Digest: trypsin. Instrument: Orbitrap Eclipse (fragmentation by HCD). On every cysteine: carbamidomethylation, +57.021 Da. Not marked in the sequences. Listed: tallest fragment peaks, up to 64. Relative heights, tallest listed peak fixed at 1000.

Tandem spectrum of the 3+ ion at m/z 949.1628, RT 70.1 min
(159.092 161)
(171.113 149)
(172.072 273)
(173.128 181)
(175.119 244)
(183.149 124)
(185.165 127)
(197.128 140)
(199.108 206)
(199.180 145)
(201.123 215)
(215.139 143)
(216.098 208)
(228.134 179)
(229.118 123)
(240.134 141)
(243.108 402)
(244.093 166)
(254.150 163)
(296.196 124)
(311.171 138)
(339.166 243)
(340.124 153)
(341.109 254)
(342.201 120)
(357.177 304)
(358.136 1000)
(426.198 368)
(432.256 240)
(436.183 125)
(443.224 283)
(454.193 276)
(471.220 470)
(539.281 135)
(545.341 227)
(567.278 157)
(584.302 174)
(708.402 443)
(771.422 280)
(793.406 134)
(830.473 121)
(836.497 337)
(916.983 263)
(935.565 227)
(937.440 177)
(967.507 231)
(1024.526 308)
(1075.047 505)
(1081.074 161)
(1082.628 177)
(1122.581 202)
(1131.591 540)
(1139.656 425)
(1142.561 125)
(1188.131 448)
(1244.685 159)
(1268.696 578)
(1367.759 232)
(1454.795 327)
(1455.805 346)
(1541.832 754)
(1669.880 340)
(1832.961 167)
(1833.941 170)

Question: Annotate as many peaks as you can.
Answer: [(175.119, "y1"), (432.256, "y4"), (545.341, "y5"), (708.402, "y6"), (836.497, "y7"), (935.565, "y8"), (1082.628, "y9"), (1139.656, "y10"), (1268.696, "y11"), (1367.759, "y12"), (1454.795, "y13"), (1541.832, "y14"), (771.422, "y14^2"), (1669.880, "y15"), (1832.961, "y16"), (916.983, "y16^2"), (967.507, "y17^2"), (1024.526, "y18^2"), (1075.047, "y19^2"), (1131.591, "y20^2"), (1188.131, "y21^2"), (1244.685, "y22^2"), (172.072, "b2"), (243.108, "b3"), (358.136, "b4"), (471.220, "b5"), (584.302, "b6"), (1122.581, "y20-18^2"), (340.124, "b4-18"), (341.109, "b4-17"), (454.193, "b5-17"), (567.278, "b6-17"), (1142.561, "b21-17^2"), (443.224, "a5"), (171.113, "int LG"), (173.128, "int VT-28"), (197.128, "int LT-18"), (201.123, "int VT"), (215.139, "int LT"), (216.098, "int TN"), (229.118, "int DI"), (244.093, "int GAD"), (342.201, "int DII"), (357.177, "int GADI"), (1455.805, "y13 isotope")]

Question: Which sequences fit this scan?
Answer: NGADIILTNTYQSSVEGFVKYLGVTR
Conf.: confident